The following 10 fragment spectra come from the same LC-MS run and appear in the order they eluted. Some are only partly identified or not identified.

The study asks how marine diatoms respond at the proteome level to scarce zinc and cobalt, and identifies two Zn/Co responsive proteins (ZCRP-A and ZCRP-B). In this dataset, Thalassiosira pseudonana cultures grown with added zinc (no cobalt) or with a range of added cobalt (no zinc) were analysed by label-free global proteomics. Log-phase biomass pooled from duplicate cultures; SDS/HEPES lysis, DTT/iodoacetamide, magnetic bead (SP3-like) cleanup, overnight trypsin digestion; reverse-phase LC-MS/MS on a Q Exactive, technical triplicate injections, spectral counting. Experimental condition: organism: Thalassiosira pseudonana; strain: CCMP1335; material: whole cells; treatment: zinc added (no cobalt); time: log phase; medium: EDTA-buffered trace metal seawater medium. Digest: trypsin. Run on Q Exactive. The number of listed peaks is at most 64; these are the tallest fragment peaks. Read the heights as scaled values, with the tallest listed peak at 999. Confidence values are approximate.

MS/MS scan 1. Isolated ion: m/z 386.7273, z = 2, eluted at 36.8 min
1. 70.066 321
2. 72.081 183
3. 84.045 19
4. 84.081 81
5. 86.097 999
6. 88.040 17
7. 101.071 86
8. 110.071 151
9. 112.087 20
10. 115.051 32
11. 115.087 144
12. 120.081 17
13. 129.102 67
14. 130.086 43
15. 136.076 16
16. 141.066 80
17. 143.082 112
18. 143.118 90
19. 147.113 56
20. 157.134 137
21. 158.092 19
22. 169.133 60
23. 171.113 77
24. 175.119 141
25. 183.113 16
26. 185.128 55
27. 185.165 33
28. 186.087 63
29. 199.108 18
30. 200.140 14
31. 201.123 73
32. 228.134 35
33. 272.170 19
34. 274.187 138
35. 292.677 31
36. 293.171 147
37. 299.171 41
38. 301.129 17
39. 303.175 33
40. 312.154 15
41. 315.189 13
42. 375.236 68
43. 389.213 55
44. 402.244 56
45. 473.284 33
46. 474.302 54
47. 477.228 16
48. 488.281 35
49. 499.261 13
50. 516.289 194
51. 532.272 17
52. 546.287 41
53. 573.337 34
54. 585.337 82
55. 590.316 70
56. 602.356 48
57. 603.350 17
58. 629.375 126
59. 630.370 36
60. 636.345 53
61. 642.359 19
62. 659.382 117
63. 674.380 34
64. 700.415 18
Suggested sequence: AAINVQR at M+1 99%
Cleavages seen: 6 of 6
What each peak is:
175.119 → y1
303.175 → y2
402.244 → y3
516.289 → y4
629.375 → y5
315.189 → y5^2
700.415 → y6
143.082 → b2
158.092 → y1-NH3
499.261 → y4-NH3
115.087 → a2
157.134 → AI-CO internal
185.128 → AI internal
200.140 → IN-CO internal
228.134 → IN internal
299.171 → AIN internal
72.081 → immonium V
84.045 → immonium Q-NH3
86.097 → immonium L/I
101.071 → immonium Q
112.087 → immonium R-NH3

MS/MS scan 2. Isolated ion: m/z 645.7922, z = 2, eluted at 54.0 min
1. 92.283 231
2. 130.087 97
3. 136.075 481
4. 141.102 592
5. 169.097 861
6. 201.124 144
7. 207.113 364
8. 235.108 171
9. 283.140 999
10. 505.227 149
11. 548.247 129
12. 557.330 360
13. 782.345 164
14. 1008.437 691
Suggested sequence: PANPEFSSGPC[+57.0215]K 90%
Cleavages seen: 4 of 11
Termini: one end was not made by the enzyme
What each peak is:
548.247 → y5
782.345 → y7
1008.437 → y9
169.097 → b2
283.140 → b3
130.087 → y1-NH3
141.102 → a2
207.113 → FS-CO internal
235.108 → FS internal

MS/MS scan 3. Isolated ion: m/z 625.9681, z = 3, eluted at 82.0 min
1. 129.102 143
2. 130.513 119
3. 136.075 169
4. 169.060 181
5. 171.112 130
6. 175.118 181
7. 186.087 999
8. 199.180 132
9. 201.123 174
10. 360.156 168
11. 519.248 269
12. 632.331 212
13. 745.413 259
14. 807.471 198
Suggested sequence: GQIEM[+15.9949]TTDTHLISAGER at M+1 85% or GQIEMTTDTH[+15.9949]LISAGER at M+1 5%
Cleavages seen: 5 of 16
Source protein: 60S acidic ribosomal protein P0 (THAPSDRAFT_25812, B8CG46)
Protein positions: 150-166
What each peak is, assuming the first:
175.118 → y1
519.248 → y5
632.331 → y6
745.413 → y7
186.087 → b2
169.060 → b2-NH3
201.123 → IS internal

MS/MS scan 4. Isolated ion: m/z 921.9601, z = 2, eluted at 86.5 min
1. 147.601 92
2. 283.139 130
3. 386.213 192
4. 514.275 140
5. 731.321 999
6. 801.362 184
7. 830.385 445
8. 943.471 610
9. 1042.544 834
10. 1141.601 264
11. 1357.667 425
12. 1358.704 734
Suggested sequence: AASAGQSEVVLVGC[+57.0215]GAPNR 90%
Cleavages seen: 8 of 18
Source protein: Gfo/Idh/MocA-like oxidoreductase N-terminal domain-containing protein (THAPSDRAFT_269459, B8C8L9)
Protein positions: 34-52
Termini: one end was not made by the enzyme
What each peak is:
386.213 → y3
514.275 → y5
731.321 → y7
830.385 → y8
943.471 → y9
1042.544 → y10
1141.601 → y11
1357.667 → y13
801.362 → b9
283.139 → b4-H2O

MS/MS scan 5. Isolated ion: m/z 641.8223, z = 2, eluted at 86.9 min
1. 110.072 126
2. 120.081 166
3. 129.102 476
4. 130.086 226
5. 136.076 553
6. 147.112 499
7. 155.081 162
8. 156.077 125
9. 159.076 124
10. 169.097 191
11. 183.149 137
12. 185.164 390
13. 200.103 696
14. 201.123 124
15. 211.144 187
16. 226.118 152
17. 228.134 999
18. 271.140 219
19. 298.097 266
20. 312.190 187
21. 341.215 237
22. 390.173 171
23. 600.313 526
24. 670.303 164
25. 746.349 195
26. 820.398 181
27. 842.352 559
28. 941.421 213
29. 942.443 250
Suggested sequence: GGILVGDASDYSK at M+1 90%
Cleavages seen: 5 of 12
Source protein: NADPH nitrite reductase (NIR_1, B8BTJ8)
Protein positions: 388-400
What each peak is:
147.112 → y1
670.303 → y6
842.352 → y8
941.421 → y9
228.134 → b3
341.215 → b4
129.102 → y1-H2O
130.086 → y1-NH3
159.076 → AS internal
136.076 → immonium Y

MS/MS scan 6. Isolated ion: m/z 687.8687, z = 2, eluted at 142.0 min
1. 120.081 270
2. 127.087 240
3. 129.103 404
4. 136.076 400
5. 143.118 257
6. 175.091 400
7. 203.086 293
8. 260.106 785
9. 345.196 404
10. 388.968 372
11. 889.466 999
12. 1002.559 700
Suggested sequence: AMGLLGVGSVDDLK 80% or AMGLLGAGTVDELK 10%
What each peak is, assuming the first:
889.466 → y9
1002.559 → y10
203.086 → b2
260.106 → b3
129.103 → y1-H2O
175.091 → a2

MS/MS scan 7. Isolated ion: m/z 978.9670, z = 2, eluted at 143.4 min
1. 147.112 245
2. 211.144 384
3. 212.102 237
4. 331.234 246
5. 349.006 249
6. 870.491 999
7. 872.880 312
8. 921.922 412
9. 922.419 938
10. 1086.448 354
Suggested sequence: IPLDEC[+57.0215]NDEPLVDDALK at M+1 90%
Cleavages seen: 5 of 16
Source protein: Elongation factor G, mitochondrial (THAPSDRAFT_25629, B8CET1)
Protein positions: 277-293
What each peak is:
147.112 → y1
331.234 → y3
870.491 → y8
921.922 → y16^2
211.144 → b2
1086.448 → b9
922.419 → y16^2 iso1

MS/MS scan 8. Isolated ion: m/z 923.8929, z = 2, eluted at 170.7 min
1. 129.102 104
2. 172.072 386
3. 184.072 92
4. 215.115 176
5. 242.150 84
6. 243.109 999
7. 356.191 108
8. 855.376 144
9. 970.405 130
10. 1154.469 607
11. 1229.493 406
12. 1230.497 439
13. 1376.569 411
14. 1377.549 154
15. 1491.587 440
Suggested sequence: NGALDFGW[+15.9949]DSFDEETK 40%
What each peak is:
855.376 → y7
970.405 → y8
1229.493 → y10
1376.569 → y11
1491.587 → y12
172.072 → b2
243.109 → b3
356.191 → b4
129.102 → y1-H2O
1154.469 → y9-H2O
215.115 → a3
242.150 → GAL internal
1230.497 → y10 iso1

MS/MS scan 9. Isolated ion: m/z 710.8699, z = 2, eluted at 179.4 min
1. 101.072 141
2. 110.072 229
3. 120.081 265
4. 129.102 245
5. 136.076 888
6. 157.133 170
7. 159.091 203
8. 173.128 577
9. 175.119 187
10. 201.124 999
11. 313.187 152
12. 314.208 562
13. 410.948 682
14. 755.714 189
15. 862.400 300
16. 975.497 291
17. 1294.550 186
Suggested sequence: TVLMIADQMLER at M+1 45% or TVLMLADQMLER at M+1 45%
What each peak is, assuming the first:
175.119 → y1
862.400 → y7
975.497 → y8
201.124 → b2
314.208 → b3
173.128 → a2
101.072 → immonium Q

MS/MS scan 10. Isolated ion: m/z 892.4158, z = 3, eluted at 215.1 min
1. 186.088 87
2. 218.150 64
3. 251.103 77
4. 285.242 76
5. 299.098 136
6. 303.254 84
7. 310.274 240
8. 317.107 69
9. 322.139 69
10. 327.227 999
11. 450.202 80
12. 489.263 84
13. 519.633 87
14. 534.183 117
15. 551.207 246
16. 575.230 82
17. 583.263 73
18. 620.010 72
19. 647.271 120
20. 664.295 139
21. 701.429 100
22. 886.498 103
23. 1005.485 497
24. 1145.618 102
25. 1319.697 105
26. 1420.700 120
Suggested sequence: DNSYAIPAFNC[+57.0215]TSSSTANAVLEAAAK at M+2 80% or DNSYAIPAFN[+0.9840]C[+57.0215]TSSSTANAVLEAAAK at M+1 5%
Source protein: fructose-bisphosphate aldolase (THAPSDRAFT_270288, B8C631)
Protein positions: 26-51
What each peak is, assuming the first:
218.150 → y2
489.263 → y5
701.429 → y7
886.498 → y9
1145.618 → y12
1319.697 → y14
1420.700 → y15
1005.485 → y20^2
317.107 → b3
551.207 → b5
664.295 → b6
299.098 → b3-H2O
534.183 → b5-NH3
647.271 → b6-NH3
186.088 → AN internal
251.103 → SY internal
322.139 → SYA internal